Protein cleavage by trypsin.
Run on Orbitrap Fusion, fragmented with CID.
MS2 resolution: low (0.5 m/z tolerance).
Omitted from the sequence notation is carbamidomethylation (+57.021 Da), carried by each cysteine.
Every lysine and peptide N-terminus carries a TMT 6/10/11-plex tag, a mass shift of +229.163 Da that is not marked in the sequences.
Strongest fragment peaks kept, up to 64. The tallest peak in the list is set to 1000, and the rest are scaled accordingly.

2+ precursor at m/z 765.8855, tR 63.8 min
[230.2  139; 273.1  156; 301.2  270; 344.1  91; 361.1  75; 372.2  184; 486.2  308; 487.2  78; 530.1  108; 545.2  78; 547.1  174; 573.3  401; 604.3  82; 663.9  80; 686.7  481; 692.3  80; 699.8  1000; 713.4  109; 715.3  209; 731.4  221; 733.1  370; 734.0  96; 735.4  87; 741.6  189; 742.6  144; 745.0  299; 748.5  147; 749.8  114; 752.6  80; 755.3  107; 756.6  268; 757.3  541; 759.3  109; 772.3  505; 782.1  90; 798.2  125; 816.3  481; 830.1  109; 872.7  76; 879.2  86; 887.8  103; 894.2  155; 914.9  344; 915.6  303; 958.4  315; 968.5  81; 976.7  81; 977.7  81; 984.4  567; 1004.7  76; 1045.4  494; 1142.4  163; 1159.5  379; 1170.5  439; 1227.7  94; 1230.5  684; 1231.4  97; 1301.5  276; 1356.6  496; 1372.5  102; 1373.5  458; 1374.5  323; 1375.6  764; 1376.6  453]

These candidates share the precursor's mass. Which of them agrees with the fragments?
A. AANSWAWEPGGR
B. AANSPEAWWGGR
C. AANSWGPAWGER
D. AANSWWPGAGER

C; AANSWGPAWGER.

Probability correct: 99%
Ion assignments: a1 at 273.1 | b1 at 301.2 | a2 at 344.1 | y3 at 361.1 | b2 at 372.2 | b3 at 486.2 | b3 isotope at 487.2 | y4-NH3 at 530.1 | a4 at 545.2 | y4 at 547.1 | b4 at 573.3 | y6 at 715.3 | a5 at 731.4 | y7-NH3 at 755.3 | p-H2O++ at 757.3 | b5 at 759.3 | y7 at 772.3 | b6-H2O at 798.2 | b6 at 816.3 | y8 at 958.4 | b8 at 984.4 | y9 at 1045.4 | y10-NH3 at 1142.4 | y10 at 1159.5 | b9 at 1170.5 | y11 at 1230.5 | y11 isotope at 1231.4 | b11 at 1356.6